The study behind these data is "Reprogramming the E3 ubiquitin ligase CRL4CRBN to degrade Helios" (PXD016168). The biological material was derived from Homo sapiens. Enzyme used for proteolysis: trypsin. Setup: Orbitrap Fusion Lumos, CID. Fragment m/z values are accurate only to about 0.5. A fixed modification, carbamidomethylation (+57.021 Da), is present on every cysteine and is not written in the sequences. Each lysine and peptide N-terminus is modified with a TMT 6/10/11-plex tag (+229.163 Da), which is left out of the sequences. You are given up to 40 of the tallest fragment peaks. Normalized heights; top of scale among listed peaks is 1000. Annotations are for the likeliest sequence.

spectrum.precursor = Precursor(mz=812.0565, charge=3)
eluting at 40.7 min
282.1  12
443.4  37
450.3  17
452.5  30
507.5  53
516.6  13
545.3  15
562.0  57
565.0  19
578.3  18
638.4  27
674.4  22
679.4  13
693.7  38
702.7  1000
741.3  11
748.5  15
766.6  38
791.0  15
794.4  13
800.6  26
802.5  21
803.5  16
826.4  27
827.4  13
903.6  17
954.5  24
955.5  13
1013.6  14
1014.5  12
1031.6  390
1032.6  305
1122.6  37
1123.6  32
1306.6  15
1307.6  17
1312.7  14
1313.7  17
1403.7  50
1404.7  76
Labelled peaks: [(450.3, "y4"), (638.4, "y6"), (826.4, "y8"), (954.5, "y10"), (1122.6, "y12"), (562.0, "y12++"), (1306.6, "y14"), (1403.7, "y15"), (702.7, "y15++"), (766.6, "y16++"), (545.3, "b3"), (674.4, "b4"), (802.5, "b5"), (903.6, "b6"), (452.5, "b6++"), (1031.6, "b7"), (1312.7, "b10"), (827.4, "y8 13C"), (955.5, "y10 13C"), (1032.6, "b7 13C"), (1123.6, "y12 13C")]
Rank 1: VSEEQTQPPSPAGAGMSTAM[Oxidation]GR - 95% / VSEEQTQPPSPAGAGM[Oxidation]STAMGR - 5%
Too few site-determining ions to place the modification firmly.
Modified residues: oxidation on M20
Monoisotopic mass: 2433.1467 Da
Precursor mass error: +0.4 ppm
Bonds covered: 11 of 21
Species: Homo sapiens